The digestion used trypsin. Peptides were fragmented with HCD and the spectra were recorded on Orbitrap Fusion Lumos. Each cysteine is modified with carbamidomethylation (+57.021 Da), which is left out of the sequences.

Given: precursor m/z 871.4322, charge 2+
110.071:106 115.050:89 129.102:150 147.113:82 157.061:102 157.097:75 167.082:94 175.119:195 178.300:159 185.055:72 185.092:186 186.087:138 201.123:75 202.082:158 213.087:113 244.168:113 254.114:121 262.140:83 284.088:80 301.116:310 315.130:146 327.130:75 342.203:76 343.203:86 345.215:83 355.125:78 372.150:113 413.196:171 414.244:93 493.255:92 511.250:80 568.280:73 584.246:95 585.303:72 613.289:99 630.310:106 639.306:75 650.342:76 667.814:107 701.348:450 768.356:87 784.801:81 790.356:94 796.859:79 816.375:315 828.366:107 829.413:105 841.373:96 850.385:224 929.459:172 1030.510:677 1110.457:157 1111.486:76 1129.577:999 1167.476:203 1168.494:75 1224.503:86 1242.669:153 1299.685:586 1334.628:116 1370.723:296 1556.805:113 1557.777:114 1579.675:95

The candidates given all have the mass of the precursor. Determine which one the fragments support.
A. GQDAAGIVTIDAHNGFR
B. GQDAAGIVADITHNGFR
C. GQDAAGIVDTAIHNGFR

Which one? A, GQDAAGIVTIDAHNGFR. b and y ions matched: 17 for A, 14 for B and 14 for C.

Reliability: probable
Matched peaks: 175.119 is y1, 493.255 is y4, 630.310 is y5, 701.348 is y6, 816.375 is y7, 929.459 is y8, 1030.510 is y9, 1129.577 is y10, 1242.669 is y11, 1299.685 is y12, 650.342 is y12(2+), 1370.723 is y13, 1556.805 is y15, 186.087 is b2, 301.116 is b3, 372.150 is b4, 613.289 is b7, 284.088 is b3-NH3, 355.125 is b4-NH3, 585.303 is a7, 201.123 is internal VT, 315.130 is internal QDA, 110.071 is immonium H